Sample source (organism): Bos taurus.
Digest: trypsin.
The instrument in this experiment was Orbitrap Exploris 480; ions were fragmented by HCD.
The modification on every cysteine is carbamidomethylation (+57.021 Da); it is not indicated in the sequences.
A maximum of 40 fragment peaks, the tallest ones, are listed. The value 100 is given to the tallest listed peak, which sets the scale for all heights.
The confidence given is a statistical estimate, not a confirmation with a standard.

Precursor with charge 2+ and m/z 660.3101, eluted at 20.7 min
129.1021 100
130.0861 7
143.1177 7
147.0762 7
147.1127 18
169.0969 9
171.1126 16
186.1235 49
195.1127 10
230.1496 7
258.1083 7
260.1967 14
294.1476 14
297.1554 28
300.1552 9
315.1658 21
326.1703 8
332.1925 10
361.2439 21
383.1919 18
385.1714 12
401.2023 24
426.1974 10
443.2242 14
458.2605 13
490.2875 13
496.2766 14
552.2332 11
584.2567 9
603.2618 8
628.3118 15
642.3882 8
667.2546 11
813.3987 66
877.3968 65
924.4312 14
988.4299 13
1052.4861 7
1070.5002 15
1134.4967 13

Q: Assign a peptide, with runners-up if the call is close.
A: GKEQPLDEEM[Oxidation]K - 99%

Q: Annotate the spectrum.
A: y1 147.1127, y2 294.1476, y4 552.2332, y5 667.2546, y7 877.3968, y9 1134.4967, b2 186.1235, b3 315.1658, b4 443.2242, y1-18 129.1021, y1-17 130.0861, y2-64 230.1496, y5-64 603.2618, y7-64 813.3987, y8-17 988.4299, y9-64 1070.5002, b2-17 169.0969, b3-18 297.1554, b4-17 426.1974, parent-64(2+) 628.3118, PLD internal 326.1703, PLDEE internal 584.2567